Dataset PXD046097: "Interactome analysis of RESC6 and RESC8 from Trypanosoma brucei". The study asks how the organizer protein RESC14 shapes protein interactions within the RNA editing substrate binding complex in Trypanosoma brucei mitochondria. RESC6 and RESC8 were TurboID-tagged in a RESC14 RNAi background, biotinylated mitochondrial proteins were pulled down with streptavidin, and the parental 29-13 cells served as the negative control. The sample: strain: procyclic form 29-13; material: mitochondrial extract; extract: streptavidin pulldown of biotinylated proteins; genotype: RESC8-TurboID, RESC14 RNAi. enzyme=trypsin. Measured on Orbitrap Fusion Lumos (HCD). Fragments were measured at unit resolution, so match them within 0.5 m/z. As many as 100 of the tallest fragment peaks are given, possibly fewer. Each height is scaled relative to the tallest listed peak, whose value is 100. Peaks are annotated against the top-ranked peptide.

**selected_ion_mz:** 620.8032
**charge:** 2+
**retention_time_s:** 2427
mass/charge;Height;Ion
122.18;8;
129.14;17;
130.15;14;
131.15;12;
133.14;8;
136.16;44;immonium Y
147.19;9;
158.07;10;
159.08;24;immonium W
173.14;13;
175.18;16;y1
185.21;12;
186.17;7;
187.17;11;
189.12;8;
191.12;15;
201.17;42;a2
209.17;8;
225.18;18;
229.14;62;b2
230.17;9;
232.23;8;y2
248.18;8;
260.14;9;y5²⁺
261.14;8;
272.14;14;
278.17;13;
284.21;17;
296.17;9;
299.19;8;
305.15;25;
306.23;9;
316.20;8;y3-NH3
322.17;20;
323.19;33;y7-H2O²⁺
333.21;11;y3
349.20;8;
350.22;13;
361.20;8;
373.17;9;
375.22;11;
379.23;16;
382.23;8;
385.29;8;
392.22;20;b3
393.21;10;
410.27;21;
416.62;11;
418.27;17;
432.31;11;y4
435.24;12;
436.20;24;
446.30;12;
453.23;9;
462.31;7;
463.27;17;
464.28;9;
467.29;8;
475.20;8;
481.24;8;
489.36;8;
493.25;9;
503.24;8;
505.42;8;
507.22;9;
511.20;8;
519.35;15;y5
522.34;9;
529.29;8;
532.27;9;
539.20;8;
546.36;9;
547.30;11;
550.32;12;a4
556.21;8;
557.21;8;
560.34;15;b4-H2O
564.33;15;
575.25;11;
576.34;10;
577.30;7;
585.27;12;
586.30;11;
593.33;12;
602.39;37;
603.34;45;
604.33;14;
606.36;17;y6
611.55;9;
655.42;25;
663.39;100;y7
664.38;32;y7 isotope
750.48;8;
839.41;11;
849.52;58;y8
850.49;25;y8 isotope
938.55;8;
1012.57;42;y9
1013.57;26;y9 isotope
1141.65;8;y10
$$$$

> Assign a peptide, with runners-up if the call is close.
VEYWGSSVTGR
Posterior probability: 99%
Not ruled out: n/a